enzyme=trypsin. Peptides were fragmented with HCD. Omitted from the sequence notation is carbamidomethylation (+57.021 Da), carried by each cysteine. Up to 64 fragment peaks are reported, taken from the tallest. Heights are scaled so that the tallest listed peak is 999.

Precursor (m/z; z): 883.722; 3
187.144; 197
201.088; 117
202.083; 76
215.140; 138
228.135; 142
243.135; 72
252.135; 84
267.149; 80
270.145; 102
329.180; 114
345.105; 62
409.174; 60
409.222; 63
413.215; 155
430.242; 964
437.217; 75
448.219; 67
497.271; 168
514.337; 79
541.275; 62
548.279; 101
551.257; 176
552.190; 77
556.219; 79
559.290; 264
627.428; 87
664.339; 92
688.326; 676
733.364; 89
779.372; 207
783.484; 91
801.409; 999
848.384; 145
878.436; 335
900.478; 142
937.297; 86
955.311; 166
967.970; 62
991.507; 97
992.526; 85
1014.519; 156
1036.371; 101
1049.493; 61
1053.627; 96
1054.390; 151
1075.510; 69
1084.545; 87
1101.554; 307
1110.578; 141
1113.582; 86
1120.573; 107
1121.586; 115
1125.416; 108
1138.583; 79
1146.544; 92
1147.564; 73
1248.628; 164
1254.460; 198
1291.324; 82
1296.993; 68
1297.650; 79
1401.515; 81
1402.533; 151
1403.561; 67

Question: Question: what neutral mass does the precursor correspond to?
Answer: Subtract 1.00728 from the m/z and multiply the result by 3: 2648.144 Da.

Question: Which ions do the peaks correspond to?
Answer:
| m/z | ion |
|---|---|
| 201.088 | internal AE |
| 202.083 | internal SN |
| 215.140 | internal LE-28 |
| 243.135 | internal LE |
| 413.215 | y4-17 |
| 430.242 | y4 |
| 448.219 | internal FSNV |
| 541.275 | y5-18 |
| 552.190 | b5 |
| 559.290 | y5 |
| 688.326 | y6 |
| 801.409 | y7 |
| 900.478 | y8 |
| 937.297 | b9-18 |
| 955.311 | b9 |
| 1014.519 | y9 |
| 1036.371 | b10-18 |
| 1049.493 | y19^2 |
| 1054.390 | b10 |
| 1084.545 | y10-17 |
| 1101.554 | y10 |
| 1125.416 | b11 |
| 1248.628 | y11 |
| 1254.460 | b12 |
| 1401.515 | b13 |

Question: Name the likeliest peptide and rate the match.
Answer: {"TDGYDCGDAVAEFFSNVLEEPGTR": "almost certain, 99%"}

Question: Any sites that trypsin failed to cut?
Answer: No site was missed.

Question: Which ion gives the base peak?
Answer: m/z 801.409 = y7; the last 7 residues (LEEPGTR), charge 1+.